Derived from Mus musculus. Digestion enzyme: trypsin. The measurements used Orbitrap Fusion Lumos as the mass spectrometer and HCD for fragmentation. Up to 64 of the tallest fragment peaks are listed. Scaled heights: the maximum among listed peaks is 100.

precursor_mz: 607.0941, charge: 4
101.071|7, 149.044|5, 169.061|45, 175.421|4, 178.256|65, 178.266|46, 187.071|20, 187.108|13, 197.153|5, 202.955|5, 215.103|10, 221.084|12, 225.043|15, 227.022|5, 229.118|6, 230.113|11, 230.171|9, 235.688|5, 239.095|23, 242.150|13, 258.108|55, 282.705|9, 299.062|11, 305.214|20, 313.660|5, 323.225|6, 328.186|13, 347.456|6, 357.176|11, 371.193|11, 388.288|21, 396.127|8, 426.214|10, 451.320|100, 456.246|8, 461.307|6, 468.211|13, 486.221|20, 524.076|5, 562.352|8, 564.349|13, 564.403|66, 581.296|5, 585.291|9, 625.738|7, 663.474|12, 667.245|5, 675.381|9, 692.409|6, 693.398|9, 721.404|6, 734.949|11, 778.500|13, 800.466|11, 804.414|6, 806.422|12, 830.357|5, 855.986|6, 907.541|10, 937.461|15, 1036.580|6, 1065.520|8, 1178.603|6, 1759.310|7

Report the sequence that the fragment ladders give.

Charge 4+ and m/z 607.0941 put the neutral mass of the precursor at 2424.347 Da.

In the y series, reading runs from the C-terminus and begins at water plus a proton (19.018):
y1 451.320: +432.302 = K(+304.21)
y2 564.403: +113.083 = L/I
y3 663.474: +99.071 = V
y4 778.500: +115.026 = D
y5 907.541: +129.041 = E
y6 1036.580: +129.039 = E
The whole peptide (MH+) lies 1388.77 above the last y ion, matching a stretch that the mass alone does not identify

b fragments, read from the N-terminus, starting with one proton (1.007):
b 187.071: +186.064 = a gap consistent with W, or A + D, or E + G
b 258.108: +71.037 = A
b 371.193: +113.085 = L/I
b 486.221: +115.028 = D
b 585.291: +99.070 = V

Between the cleavages of b 585.291 and y 1036.580, by the precursor mass: 804.49 = a stretch that the mass alone does not identify

These singly charged ions give only part of the sequence: <gap 186.064>ALDV<gap 804.49>EEDVLK(+304.21). Leu and Ile weigh the same, so both are written L.

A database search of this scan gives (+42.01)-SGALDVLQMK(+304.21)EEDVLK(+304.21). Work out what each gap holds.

- (+42.01)-SG: calculated 186.064, observed 186.064
- LQMK(+304.21): calculated 804.485, observed 804.49
The peptide's calculated mass is 2424.343 Da.

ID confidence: very high
Ions assigned:
- 451.320: y(1) +K(+304.21)
- 564.403: y(2) +L
- 282.705: y(2)^2
- 663.474: y(3) +V
- 778.500: y(4) +D
- 907.541: y(5) +E
- 1036.580: y(6) +E
- 734.949: y(7)^2 +K(+304.21)
- 800.466: y(8)^2 +M
- 187.071: b(2) +(+42.01)-SG
- 258.108: b(3) +A
- 371.193: b(4) +L
- 486.221: b(5) +D
- 585.291: b(6) +V
- 855.986: y(9)-NH3^2
- 169.061: b(2)-H2O
- 468.211: b(5)-H2O
- 230.113: a(3)
- 187.108: internal-DV-CO
- 215.103: internal-DV
- 229.118: internal-LD
- 242.150: internal-LQ
- 328.186: internal-LDV
- 357.176: internal-GALD
- 456.246: internal-DVLQ
- 562.352: internal-K(+304.21)E
- 564.349: internal-MK(+304.21)
- 692.409: internal-QMK(+304.21)
- 806.422: internal-K(+304.21)EED
- 101.071: immonium Q
- 305.214: intact tag